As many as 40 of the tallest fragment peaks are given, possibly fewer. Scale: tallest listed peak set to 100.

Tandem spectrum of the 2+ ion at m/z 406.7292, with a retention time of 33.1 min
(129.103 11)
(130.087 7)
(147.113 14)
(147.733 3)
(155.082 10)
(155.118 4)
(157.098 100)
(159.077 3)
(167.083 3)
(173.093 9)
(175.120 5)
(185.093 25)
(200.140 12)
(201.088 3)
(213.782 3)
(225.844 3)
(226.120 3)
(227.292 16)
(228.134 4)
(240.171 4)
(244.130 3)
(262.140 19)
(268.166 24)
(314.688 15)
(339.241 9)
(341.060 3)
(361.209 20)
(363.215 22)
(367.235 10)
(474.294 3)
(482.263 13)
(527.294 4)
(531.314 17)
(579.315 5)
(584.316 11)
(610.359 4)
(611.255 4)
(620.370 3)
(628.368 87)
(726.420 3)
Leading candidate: SPPGIVDK
How sure: confident
PTMs: none | Molecular formula: C36H61N9O12 | Bond coverage: 7 of 7 | Observed mass: 811.444 Da
Peak assignments:
- 147.11: y1
- 262.14: y2
- 361.21: y3
- 474.29: y4
- 531.31: y5
- 628.37: y6
- 314.69: y6^2
- 363.22: y7^2
- 185.09: b2
- 129.10: y1-18
- 130.09: y1-17
- 244.13: y2-18
- 610.36: y6-18
- 167.08: b2-18
- 157.10: a2
- 155.08: internal PG
- 268.17: internal PGI
- 367.24: internal PGIV
- 482.26: internal PGIVD
- 579.32: internal PPGIVD

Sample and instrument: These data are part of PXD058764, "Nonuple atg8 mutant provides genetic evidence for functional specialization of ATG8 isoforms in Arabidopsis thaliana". Origin (species): Arabidopsis thaliana. Sample conditions: strain: Col-0; material: seedlings, 7-day-old; extract: streptavidin pull-down of biotinylated proteins, on-bead trypsin digest. The enzyme used for digestion was trypsin. Fragmentation by HCD; spectra measured on Orbitrap Exploris 480.